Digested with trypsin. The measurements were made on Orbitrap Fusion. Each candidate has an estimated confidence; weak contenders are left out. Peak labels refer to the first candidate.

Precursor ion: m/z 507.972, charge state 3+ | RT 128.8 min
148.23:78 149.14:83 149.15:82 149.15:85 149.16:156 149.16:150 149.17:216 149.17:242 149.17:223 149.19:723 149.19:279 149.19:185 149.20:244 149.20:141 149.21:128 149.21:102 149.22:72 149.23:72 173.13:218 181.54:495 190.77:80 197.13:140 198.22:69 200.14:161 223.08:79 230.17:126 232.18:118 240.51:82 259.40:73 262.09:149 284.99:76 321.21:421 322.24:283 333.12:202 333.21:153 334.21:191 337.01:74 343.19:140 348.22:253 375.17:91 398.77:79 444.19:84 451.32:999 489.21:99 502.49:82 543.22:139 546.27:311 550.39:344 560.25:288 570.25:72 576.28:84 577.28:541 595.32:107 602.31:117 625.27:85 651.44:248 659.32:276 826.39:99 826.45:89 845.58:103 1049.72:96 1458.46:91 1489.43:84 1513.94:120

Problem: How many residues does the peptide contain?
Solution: Residues: 11.

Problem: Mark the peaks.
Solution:
* 200.14 = a(2)+
* 333.12 = M(ox)NA internal
* 375.17 = b(3)+
* 451.32 = y(1)+
* 489.21 = b(4)+
* 543.22 = b(5)-NH3+
* 550.39 = y(2)+
* 560.25 = b(5)+
* 595.32 = b(6)-CH4SO+
* 651.44 = y(3)+
* 659.32 = b(6)+
* 845.58 = y(5)-H2O+

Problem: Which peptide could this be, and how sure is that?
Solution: NLM(ox)NAVVLTVK(tmtpro)
P(correct): 0.99

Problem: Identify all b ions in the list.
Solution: b3, b4, b5 and b6.

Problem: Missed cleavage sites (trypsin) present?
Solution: Count: 0.